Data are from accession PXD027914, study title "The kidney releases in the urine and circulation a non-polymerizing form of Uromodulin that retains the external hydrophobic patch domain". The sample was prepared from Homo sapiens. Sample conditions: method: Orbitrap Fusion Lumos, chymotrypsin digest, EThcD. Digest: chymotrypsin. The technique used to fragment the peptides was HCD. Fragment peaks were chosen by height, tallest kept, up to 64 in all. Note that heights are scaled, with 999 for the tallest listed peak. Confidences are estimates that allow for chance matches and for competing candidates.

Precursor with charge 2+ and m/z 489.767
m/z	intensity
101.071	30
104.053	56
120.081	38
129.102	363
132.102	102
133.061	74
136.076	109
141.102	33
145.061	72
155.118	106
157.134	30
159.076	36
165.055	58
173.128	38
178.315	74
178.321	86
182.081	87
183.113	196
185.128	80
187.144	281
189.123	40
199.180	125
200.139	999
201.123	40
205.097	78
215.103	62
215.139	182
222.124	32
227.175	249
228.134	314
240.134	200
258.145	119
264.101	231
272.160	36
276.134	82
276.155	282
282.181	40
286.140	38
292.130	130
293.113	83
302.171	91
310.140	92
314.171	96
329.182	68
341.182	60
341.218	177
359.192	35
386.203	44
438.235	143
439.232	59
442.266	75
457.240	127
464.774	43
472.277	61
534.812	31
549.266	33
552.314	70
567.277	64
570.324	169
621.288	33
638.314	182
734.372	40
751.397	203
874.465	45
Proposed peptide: NLLAEKQY (very high)
Modifications: none
Elemental formula: C44H71N11O14
Termini: one end was not made by the enzyme
Order not fixed by the main ion series: N1-L2
Ions assigned:
101.071,immonium Q
136.076,immonium Y
182.081,y1
200.139,a2
228.134,b2
292.130,y2-H2O
293.113,y2-NH3
310.140,y2
314.171,int. LAE
329.182,int. AEK
341.218,b3
386.203,int. EKQ
438.235,y3
442.266,int. LAEK
457.240,int. AEKQ
549.266,y4-H2O
567.277,y4
621.288,y5-NH3
638.314,y5
734.372,y6-NH3
751.397,y6